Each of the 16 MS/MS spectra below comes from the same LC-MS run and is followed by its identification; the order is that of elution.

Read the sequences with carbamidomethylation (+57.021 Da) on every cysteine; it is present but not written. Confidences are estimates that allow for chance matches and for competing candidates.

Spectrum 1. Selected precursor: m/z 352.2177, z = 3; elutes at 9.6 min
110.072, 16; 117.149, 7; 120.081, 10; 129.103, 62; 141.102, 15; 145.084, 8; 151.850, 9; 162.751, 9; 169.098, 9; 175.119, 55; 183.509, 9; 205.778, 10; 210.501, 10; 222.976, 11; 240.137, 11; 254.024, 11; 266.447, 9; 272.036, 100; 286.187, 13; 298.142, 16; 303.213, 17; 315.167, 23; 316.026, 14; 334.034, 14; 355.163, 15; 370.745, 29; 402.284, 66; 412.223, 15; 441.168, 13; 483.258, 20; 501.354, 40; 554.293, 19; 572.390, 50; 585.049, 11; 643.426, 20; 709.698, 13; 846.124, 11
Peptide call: KADPAAVVKR
Reliability: 99%
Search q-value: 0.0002
Protein: Actin filament-associated protein 1 (AFAP1, Q8N556)
Position in protein: 536-545
Species: Homo sapiens
Fragment assignments: 141.102: PA-CO internal | 169.098: PA internal | 175.119: y1+ | 240.137: PAA internal | 286.187: y2-NH3+ | 298.142: b3-NH3+ | 303.213: y2+ | 315.167: b3+ | 355.163: ADPA internal | 370.745: y7++ | 402.284: y3+ | 412.223: b4+ | 483.258: b5+ | 501.354: y4+ | 554.293: b6+ | 572.390: y5+ | 643.426: y6+

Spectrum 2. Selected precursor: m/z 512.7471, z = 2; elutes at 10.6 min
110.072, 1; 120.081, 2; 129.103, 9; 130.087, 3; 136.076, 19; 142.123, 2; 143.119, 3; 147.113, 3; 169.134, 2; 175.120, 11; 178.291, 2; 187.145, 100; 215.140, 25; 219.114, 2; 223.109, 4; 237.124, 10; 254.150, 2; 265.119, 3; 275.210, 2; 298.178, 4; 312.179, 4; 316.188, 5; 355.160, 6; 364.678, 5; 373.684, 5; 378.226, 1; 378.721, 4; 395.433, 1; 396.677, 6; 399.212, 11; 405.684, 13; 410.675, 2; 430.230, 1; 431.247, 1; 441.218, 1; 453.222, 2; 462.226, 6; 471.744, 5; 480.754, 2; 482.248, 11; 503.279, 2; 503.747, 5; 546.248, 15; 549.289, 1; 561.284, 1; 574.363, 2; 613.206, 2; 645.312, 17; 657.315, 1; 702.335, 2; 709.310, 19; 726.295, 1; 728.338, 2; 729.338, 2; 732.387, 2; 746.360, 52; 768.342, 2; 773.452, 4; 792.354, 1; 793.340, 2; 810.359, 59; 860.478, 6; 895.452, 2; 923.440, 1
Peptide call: TLTYM(ox)SHR
Reliability: 99%
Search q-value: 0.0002
Protein: Polycomb protein SUZ12 (SUZ12, Q15022)
Position in protein: 114-121
Species: Homo sapiens
Fragment assignments: 110.072: imm H | 136.076: imm Y | 175.120: y1+ | 187.145: a2+ | 215.140: b2+ | 237.124: TY-CO internal | 265.119: TY internal | 298.178: b3-H2O+ | 312.179: y2+ | 316.188: b3+ | 355.160: y5++ | 373.684: y6-CH4SO++ | 396.677: y6-H2O++ | 399.212: y3+ | 405.684: y6++ | 453.222: y7-H2O++ | 462.226: y7++ | 480.754: precursor-CH4SO++ | 482.248: y4-CH4SO+ | 503.747: precursor-H2O++ | 546.248: y4+ | 645.312: y5-CH4SO+ | 709.310: y5+ | 746.360: y6-CH4SO+ | 792.354: y6-H2O+ | 793.340: y6-NH3+ | 810.359: y6+ | 923.440: y7+

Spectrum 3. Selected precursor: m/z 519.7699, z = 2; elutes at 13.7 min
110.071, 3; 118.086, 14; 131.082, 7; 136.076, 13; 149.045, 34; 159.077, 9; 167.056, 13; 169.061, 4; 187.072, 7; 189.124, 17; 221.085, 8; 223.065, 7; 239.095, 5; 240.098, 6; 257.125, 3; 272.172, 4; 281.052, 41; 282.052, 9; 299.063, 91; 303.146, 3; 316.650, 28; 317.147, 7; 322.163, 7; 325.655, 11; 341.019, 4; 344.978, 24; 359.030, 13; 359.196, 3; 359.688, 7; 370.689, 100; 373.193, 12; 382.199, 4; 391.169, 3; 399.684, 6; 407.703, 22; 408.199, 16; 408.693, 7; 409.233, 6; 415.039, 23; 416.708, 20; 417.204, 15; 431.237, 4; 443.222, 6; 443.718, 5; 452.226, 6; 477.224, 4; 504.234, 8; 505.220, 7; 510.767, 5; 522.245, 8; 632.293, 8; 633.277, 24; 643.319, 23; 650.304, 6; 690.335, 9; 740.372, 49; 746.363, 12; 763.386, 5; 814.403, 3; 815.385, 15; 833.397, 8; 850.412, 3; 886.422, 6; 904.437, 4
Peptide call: QQQHQLSAV
Reliability: 99%
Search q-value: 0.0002
Protein: DISP complex protein LRCH3 (LRCH3, Q96II8)
Position in protein: 769-777
Species: Homo sapiens
Fragment assignments: 110.071: imm H | 118.086: y1+ | 189.124: y2+ | 240.098: b2-NH3+ | 257.125: b2+ | 316.650: b5-H2O++ | 325.655: b5++ | 373.193: b6-H2O++ | 382.199: b6++ | 416.708: b7-H2O++ | 417.204: b7-NH3++ | 452.226: b8-H2O++ | 504.234: b4-H2O+ | 505.220: b4-NH3+ | 510.767: precursor-H2O++ | 522.245: b4+ | 632.293: b5-H2O+ | 633.277: b5-NH3+ | 650.304: b5+ | 746.363: b6-NH3+ | 763.386: b6+ | 833.397: b7-NH3+ | 850.412: b7+ | 904.437: b8-NH3+

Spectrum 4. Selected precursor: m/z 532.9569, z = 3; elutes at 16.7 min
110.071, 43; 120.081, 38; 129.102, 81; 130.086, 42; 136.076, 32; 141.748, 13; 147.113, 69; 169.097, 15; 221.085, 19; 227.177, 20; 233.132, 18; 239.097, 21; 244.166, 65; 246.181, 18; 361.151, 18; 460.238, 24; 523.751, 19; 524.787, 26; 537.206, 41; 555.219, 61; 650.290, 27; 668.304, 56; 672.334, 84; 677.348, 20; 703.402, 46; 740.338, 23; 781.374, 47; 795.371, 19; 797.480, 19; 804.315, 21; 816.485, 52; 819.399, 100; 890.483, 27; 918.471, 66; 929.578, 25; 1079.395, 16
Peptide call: HSENSLLLTKTEPK
Reliability: 90%
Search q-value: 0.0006
Protein: Progesterone-induced-blocking factor 1 (PIBF1, Q8WXW3)
Position in protein: 699-712
Species: Homo sapiens
Fragment assignments: 110.071: imm H | 129.102: y1-H2O+ | 130.086: y1-NH3+ | 147.113: y1+ | 227.177: LL internal | 244.166: y2+ | 460.238: TKTE internal | 537.206: b5-H2O+ | 555.219: b5+ | 650.290: b6-H2O+ | 668.304: b6+ | 677.348: b12++ | 703.402: y6+ | 781.374: b7+ | 816.485: y7+ | 929.578: y8+

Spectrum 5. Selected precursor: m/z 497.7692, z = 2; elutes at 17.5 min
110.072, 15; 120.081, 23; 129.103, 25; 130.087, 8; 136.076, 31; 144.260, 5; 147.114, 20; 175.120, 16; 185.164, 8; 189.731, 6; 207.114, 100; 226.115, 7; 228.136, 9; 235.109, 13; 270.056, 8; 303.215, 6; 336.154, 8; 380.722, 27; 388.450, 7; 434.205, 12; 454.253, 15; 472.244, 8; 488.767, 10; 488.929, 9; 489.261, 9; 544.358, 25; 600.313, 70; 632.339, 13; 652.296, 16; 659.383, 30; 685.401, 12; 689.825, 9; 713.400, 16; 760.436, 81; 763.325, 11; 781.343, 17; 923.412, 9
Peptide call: SFTDQLRK
Reliability: 99%
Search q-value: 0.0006
Protein: Protein argonaute-4 (AGO4, Q9HCK5)
Position in protein: 461-468
Species: Homo sapiens
Fragment assignments: 120.081: imm F | 129.103: y1-H2O+ | 130.087: y1-NH3+ | 147.114: y1+ | 207.114: a2+ | 235.109: b2+ | 303.215: y2+ | 336.154: b3+ | 380.722: y6++ | 454.253: y7++ | 488.767: precursor-H2O++ | 489.261: precursor-NH3++ | 544.358: y4+ | 659.383: y5+ | 760.436: y6+
Likely interfering peptide: LRSDAGLESDTAMK (3+), giving 600.313: b6+ | 652.296: y6+ | 713.400: b7+ | 781.343: y7+

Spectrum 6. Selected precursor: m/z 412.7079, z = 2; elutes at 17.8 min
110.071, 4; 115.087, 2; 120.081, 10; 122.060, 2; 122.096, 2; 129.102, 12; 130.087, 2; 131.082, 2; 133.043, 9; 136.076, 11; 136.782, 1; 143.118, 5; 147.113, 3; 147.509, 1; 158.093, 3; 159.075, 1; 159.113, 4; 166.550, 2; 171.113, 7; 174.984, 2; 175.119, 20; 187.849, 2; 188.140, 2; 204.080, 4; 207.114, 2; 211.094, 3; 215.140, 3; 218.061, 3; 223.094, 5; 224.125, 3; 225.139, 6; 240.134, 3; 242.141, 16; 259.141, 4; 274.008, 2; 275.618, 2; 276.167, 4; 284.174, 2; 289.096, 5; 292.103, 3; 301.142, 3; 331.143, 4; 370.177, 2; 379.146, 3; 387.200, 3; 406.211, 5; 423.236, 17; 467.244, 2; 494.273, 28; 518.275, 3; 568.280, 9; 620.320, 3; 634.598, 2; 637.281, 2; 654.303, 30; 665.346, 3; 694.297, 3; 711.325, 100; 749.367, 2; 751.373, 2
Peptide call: IGCAFTR
Reliability: 99%
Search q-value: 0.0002
Protein: DNA topoisomerase 3-beta-1 (TOP3B, O95985)
Position in protein: 188-194
Species: Homo sapiens
Fragment assignments: 120.081: imm F | 133.043: imm C(cam) | 143.118: a2+ | 158.093: y1-NH3+ | 171.113: b2+ | 175.119: y1+ | 218.061: GC internal | 259.141: y2-NH3+ | 276.167: y2+ | 289.096: GCA internal | 331.143: b3+ | 379.146: CAF internal | 406.211: y3-NH3+ | 423.236: y3+ | 494.273: y4+ | 637.281: y5-NH3+ | 654.303: y5+ | 694.297: y6-NH3+ | 711.325: y6+

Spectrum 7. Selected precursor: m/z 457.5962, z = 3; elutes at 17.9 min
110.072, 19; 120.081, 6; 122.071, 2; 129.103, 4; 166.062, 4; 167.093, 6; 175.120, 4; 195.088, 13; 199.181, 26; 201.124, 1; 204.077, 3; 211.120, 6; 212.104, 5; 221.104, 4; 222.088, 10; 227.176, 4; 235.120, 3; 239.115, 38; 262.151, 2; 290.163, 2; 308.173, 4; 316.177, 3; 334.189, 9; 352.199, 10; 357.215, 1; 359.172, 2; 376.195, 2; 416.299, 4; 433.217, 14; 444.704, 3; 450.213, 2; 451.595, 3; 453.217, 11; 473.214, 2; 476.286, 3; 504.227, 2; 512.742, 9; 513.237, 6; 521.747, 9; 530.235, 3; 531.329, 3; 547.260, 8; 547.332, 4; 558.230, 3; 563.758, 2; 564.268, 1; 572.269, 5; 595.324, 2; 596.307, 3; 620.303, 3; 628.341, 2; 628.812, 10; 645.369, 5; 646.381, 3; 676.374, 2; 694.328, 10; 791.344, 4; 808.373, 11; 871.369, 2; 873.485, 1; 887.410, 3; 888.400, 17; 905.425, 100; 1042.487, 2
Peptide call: QKLQDLNDLRK
Reliability: 90%
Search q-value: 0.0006
Protein: Protein Hook homolog 1 (HOOK1, Q9UJC3)
Position in protein: 328-338
Species: Homo sapiens
Fragment assignments: 120.081: b2-H2O++ | 129.103: y1-H2O+ | 416.299: y3+ | 451.595: precursor-H2O+++ | 531.329: y4+ | 595.324: b5-H2O+ | 596.307: b5-NH3+ | 628.341: y5-NH3+ | 645.369: y5+ | 873.485: y7+

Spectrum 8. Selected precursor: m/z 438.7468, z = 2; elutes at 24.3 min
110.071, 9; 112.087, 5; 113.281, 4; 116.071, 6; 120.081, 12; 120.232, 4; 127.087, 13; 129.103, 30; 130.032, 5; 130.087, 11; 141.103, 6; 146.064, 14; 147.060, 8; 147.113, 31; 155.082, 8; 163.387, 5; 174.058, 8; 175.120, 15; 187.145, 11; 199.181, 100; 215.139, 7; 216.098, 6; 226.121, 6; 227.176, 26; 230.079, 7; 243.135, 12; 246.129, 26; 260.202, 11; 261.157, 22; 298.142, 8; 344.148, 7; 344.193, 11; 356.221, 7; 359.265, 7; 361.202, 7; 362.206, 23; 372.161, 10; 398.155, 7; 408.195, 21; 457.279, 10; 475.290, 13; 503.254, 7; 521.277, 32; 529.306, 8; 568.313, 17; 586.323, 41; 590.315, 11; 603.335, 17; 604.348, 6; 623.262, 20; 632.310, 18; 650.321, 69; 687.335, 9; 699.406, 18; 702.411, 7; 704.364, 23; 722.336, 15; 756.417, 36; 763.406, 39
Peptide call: LLELM(ox)NK
Reliability: 99%
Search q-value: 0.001
Protein: Dual specificity tyrosine-phosphorylation-regulated kinase 1A (DYRK1A, Q13627)
Position in protein: 206-212
Species: Homo sapiens
Fragment assignments: 129.103: y1-H2O+ | 130.087: y1-NH3+ | 147.113: y1+ | 199.181: a2+ | 227.176: b2+ | 261.157: y2+ | 344.193: y3-CH4SO+ | 356.221: b3+ | 408.195: y3+ | 457.279: y4-CH4SO+ | 503.254: LELM(ox) internal | 521.277: y4+ | 586.323: y5-CH4SO+ | 632.310: y5-H2O+ | 650.321: y5+ | 699.406: y6-CH4SO+ | 763.406: y6+

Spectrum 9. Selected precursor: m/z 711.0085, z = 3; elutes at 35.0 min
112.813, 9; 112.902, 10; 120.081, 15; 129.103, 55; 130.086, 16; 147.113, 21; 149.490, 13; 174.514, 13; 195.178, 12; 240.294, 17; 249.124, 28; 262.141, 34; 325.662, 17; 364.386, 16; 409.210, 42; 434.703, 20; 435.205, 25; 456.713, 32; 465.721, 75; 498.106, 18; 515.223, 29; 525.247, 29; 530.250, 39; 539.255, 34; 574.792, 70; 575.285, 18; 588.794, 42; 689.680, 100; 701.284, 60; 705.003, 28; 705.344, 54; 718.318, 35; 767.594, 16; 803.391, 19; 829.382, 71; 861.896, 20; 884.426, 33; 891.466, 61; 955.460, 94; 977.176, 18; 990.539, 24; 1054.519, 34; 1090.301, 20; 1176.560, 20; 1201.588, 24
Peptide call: NREDGEKTFVAQM(ox)TVFDK
Reliability: 99%
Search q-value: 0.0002
Protein: Polycomb protein SUZ12 (SUZ12, Q15022)
Position in protein: 287-304
Species: Homo sapiens
Fragment assignments: 120.081: imm F | 129.103: y1-H2O+ | 130.086: y1-NH3+ | 147.113: y1+ | 249.124: TF internal | 262.141: y2+ | 409.210: y3+ | 456.713: b8-H2O++ | 465.721: b8++ | 515.223: b4+ | 530.250: b9-H2O++ | 539.255: b9++ | 588.794: b10++ | 689.680: precursor-CH4SO+++ | 701.284: b6+ | 705.003: precursor-H2O+++ | 705.344: precursor-NH3+++ | 829.382: b7+ | 861.896: b15++ | 884.426: y7+ | 891.466: y8-CH4SO+ | 955.460: y8+ | 1054.519: y9+ | 1176.560: b10+ | 1201.588: y10+

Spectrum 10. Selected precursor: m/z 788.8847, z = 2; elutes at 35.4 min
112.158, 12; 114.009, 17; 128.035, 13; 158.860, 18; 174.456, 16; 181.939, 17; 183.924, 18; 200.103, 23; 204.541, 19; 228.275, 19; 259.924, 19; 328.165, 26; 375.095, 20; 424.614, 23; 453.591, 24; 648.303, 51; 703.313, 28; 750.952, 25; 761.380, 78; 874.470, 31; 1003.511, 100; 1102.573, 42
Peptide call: AQQM(ox)VEILTEENR
Reliability: 99%
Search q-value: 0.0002
Protein: Angiomotin-like protein 1 (AMOTL1, Q8IY63)
Position in protein: 441-453
Species: Homo sapiens
Fragment assignments: 200.103: b2+ | 328.165: b3+ | 648.303: y5+ | 703.313: b6+ | 761.380: y6+ | 874.470: y7+ | 1003.511: y8+ | 1102.573: y9+

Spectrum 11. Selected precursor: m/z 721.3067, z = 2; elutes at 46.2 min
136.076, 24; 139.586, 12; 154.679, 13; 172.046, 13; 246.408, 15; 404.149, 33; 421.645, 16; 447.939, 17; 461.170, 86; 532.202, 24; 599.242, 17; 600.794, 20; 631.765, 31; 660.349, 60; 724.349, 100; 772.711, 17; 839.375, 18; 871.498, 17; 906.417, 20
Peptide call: (pyro)-QEYGAADPGFTM(ox)R
Reliability: 90%
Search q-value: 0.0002
Protein: Leucine-rich repeat and calponin homology domain-containing protein 2 (LRCH2, Q5VUJ6)
Position in protein: 624-636
Species: Homo sapiens
Fragment assignments: 136.076: imm Y | 404.149: b3+ | 461.170: b4+ | 532.202: b5+ | 660.349: y6-CH4SO+ | 724.349: y6+ | 839.375: y7+

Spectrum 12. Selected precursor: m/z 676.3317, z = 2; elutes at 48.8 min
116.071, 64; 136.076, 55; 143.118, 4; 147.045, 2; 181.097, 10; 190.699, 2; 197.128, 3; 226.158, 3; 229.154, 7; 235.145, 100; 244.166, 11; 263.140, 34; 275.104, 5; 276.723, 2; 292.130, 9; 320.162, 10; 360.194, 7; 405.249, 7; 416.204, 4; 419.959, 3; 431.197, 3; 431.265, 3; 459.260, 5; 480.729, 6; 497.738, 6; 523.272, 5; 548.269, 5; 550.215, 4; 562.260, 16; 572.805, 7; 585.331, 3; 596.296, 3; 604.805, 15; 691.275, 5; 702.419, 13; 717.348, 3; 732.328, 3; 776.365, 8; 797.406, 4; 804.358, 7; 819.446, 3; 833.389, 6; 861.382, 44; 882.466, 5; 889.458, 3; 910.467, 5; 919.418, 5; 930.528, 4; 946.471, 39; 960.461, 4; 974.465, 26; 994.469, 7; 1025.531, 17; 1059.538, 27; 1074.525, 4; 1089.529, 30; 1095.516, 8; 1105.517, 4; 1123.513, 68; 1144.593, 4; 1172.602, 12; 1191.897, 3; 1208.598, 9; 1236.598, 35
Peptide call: YVGIEREM(ox)EIP
Reliability: 99%
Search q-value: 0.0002
Protein: Histone-lysine N-methyltransferase EZH2 (EZH2, Q15910)
Position in protein: 736-746
Species: Homo sapiens
Fragment assignments: 116.071: y1+ | 136.076: imm Y | 229.154: y2+ | 235.145: a2+ | 263.140: b2+ | 320.162: b3+ | 497.738: b8++ | 562.260: b9++ | 919.418: y7+ | 994.469: b8+ | 1025.531: y9-CH4SO+ | 1089.529: y9+ | 1095.516: a9+ | 1123.513: b9+ | 1172.602: b10-CH4SO+ | 1208.598: a10+ | 1236.598: b10+

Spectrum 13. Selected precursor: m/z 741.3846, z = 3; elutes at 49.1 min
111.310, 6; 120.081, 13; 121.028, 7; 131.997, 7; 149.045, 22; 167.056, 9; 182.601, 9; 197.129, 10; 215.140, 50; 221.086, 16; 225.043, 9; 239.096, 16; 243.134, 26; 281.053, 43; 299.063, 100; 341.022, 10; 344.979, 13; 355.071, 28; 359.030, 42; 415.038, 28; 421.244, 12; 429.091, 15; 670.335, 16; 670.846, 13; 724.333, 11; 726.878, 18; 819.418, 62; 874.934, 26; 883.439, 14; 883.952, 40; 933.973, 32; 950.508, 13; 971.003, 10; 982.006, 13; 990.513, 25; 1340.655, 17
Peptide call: EILTQGQINSTSGLNKESFR
Reliability: 90%
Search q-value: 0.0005
Protein: Lysine-specific demethylase 9 (RSBN1, Q5VWQ0)
Position in protein: 291-310
Species: Homo sapiens
Fragment assignments: 120.081: imm F | 215.140: a2+ | 243.134: b2+ | 670.335: y12++ | 726.878: y13++ | 819.418: y15++ | 874.934: y16-NH3++ | 883.439: y16++ | 933.973: y17++ | 950.508: y8+ | 982.006: y18-NH3++ | 990.513: y18++

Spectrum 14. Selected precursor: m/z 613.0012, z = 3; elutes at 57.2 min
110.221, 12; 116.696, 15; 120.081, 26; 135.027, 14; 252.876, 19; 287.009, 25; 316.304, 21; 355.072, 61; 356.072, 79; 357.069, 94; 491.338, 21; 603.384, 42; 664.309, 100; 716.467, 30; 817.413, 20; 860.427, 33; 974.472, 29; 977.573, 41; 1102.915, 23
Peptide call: ARDYSAPVNFISAGLKK
Reliability: 90%
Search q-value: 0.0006
Protein: Tuftelin-interacting protein 11 (TFIP11, Q9UBB9)
Position in protein: 71-87
Species: Homo sapiens
Fragment assignments: 120.081: imm F | 603.384: y6+ | 664.309: b6+ | 716.467: y7+ | 860.427: b8+ | 974.472: b9+ | 977.573: y9+

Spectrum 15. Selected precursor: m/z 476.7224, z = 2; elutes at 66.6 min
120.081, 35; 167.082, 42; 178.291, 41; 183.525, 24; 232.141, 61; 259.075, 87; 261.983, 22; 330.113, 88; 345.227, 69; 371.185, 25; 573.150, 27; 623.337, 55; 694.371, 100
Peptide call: (pyro)-QM(ox)AFMLGR
Reliability: 99%
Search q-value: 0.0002
Protein: 26S proteasome non-ATPase regulatory subunit 2 (PSMD2, Q13200)
Position in protein: 293-300
Species: Homo sapiens
Fragment assignments: 120.081: imm F | 232.141: y2+ | 259.075: b2+ | 330.113: b3+ | 345.227: y3+ | 623.337: y5+ | 694.371: y6+

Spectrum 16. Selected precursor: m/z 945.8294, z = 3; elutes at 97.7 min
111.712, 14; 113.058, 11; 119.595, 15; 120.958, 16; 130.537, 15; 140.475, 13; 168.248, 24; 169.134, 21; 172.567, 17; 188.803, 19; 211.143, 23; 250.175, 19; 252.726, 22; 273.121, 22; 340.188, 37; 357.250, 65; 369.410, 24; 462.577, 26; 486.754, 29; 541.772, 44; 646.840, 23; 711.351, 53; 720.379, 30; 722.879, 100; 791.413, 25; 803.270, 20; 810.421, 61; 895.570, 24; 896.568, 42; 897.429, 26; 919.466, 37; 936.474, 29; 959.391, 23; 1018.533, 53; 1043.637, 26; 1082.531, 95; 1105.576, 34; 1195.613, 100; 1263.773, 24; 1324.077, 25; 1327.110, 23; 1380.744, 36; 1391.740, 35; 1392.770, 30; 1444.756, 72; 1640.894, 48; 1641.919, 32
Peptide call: M(ox)LHEALVSGQIPVPLESVQALDVAM(ox)R
Reliability: 90%
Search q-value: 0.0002
Protein: Protein argonaute-1 (AGO1, Q9UL18)
Position in protein: 140-165
Species: Homo sapiens
Fragment assignments: 211.143: IP internal | 273.121: SGQ internal | 340.188: PLE internal | 541.772: b10++ | 646.840: b12++ | 711.351: b6+ | 720.379: y6+ | 722.879: y13++ | 791.413: y7+ | 810.421: b7+ | 919.466: y8+ | 936.474: b9-H2O+ | 1018.533: y9+ | 1082.531: b10+ | 1105.576: y10+ | 1195.613: b11+ | 1391.740: b13+ | 1444.756: y13+ | 1640.894: y15+

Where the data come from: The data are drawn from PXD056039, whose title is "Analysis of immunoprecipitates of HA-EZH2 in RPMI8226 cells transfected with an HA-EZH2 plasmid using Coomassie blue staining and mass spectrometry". The sample analysed here came from Homo sapiens. The study seeks proteins that interact with EZH2 in the multiple myeloma cell line RPMI8226. Cells transfected with HA-tagged EZH2 were immunoprecipitated with an anti-HA antibody, the precipitate separated by SDS-PAGE, and stained bands analysed by LC-MS/MS; the two runs appear to be search results for bands containing EZH2 and AP2alpha. Recorded for this sample: strain: RPMI8226; material: myeloma cell line immunoprecipitate; genotype: transfected with HA-EZH2 plasmid; treatment: anti-HA immunoprecipitation (bait HA-EZH2); extract: anti-HA immunoprecipitate, SDS-PAGE gel band, trypsin digest. Proteins were subjected to digestion with trypsin. Peptides were fragmented with HCD and the spectra were recorded on LTQ Orbitrap.